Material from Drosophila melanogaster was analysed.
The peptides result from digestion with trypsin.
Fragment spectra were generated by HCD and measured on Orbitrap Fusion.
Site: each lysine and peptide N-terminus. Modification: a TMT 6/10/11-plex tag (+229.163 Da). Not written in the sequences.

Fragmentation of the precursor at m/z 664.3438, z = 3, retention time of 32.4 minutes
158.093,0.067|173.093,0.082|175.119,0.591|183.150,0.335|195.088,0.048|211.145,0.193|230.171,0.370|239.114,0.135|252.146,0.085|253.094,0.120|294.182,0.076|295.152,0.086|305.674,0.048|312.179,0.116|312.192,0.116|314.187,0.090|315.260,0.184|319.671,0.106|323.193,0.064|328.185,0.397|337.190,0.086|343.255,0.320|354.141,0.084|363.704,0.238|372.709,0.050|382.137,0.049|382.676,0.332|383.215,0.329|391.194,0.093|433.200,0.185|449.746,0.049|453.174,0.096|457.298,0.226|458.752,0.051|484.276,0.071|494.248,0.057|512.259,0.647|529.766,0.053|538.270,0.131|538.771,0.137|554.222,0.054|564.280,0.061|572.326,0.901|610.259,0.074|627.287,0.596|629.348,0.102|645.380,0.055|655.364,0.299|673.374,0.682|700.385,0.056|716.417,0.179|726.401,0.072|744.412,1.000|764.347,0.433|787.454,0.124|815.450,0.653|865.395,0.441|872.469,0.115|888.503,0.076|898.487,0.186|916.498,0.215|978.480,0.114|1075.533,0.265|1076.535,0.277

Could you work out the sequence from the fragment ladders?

Precursor record: m/z 664.3438 | charge 3+ | neutral mass 1990.010 Da.

Reading the y ions from the C-terminus, with water plus a proton (19.018) as the start:
y1 175.119: +156.101 = R
y2 312.179: +137.060 = H
y3 383.215: +71.036 = A
y4 512.259: +129.044 = E
y5 627.287: +115.028 = D
y6 764.347: +137.060 = H
y7 865.395: +101.048 = T
y8 978.480: +113.085 = L/I
y9 1075.533: +97.053 = P
Gap from the last y ion to MH+: 915.48 = a stretch of undetermined residues

b ladder as read from the N-terminus, with a proton (1.007) as the base:
b1 343.255: +342.248 = L/I with the terminal +229.16
b2 457.298: +114.043 = N
b3 572.326: +115.028 = D
b4 673.374: +101.048 = T
b5 744.412: +71.038 = A
b6 815.450: +71.038 = A
b7 916.498: +101.048 = T

Calculated mass 1990.007 Da; matched peptide INDTAATPLTHDEAHR. The masses do not tell L from I, so that choice is not read from the ladders.

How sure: firm, 99%
Annotated peaks:
m/z 175.119: y1
m/z 312.179: y2
m/z 383.215: y3
m/z 512.259: y4
m/z 627.287: y5
m/z 764.347: y6
m/z 382.676: y6++
m/z 865.395: y7
m/z 433.200: y7++
m/z 978.480: y8
m/z 1075.533: y9
m/z 538.270: y9++
m/z 343.255: b1
m/z 457.298: b2
m/z 572.326: b3
m/z 673.374: b4
m/z 744.412: b5
m/z 815.450: b6
m/z 916.498: b7
m/z 158.093: y1-NH3
m/z 295.152: y2-NH3
m/z 494.248: y4-H2O
m/z 610.259: y5-NH3
m/z 655.364: b4-H2O
m/z 726.401: b5-H2O
m/z 898.487: b7-H2O
m/z 315.260: a1
m/z 645.380: a4
m/z 716.417: a5
m/z 787.454: a6
m/z 888.503: a7
m/z 173.093: int(TA)
m/z 183.150: int(PL-CO)
m/z 211.145: int(PL)
m/z 239.114: int(TH)
m/z 253.094: int(HD)
m/z 294.182: int(TPL-H2O)
m/z 312.192: int(TPL)
m/z 354.141: int(THD)
m/z 382.137: int(HDE)
m/z 453.174: int(HDEA)
m/z 564.280: int(PLTHD)
m/z 230.171: cleaved tag
m/z 538.771: y9++ isotope
m/z 1076.535: y9 isotope